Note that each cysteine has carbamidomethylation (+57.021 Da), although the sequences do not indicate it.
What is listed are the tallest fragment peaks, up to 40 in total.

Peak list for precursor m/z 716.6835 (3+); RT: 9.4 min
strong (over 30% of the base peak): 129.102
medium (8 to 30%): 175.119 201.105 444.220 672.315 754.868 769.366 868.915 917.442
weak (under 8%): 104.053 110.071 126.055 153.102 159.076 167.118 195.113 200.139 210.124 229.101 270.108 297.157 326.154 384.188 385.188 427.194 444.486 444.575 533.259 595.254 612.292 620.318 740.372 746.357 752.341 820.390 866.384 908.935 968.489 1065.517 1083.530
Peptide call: DAKPPMPGDRDAKPPMPGDR
Conf.: firm, 99%
Also possible: n/a
Modified residues: none
Calculated monoisotopic mass: 2147.0252 Da
Backbone bonds with an ion: 10 of 19
Precursor neutral mass: 2147.029 Da
Explained peaks:
y1 175.119
y4 444.220
y6 672.315
y7 769.366
y7^2 385.188
y10 1083.530
y11^2 620.318
y14^2 754.868
y15^2 820.390
y16^2 868.915
y17^2 917.442
b10 1065.517
b10^2 533.259
y4-NH3 427.194
y7-NH3 752.341
y14-NH3^2 746.357
y17-NH3^2 908.935
b3-H2O 297.157
a2 159.076
internal PP-CO 167.118
internal PP 195.113
internal AK 200.139
internal PM-CO 201.105
internal PM 229.101
internal PGD 270.108
internal PPM 326.154
internal PPMPGD 595.254
immonium M 104.053

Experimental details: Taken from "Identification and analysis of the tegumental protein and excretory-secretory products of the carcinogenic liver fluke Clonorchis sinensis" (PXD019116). The study's record names Rattus norvegicus and Clonorchis sinensis. Recorded for this sample: time: adult stage. enzyme=trypsin. Analysis was carried out on LTQ Orbitrap Elite.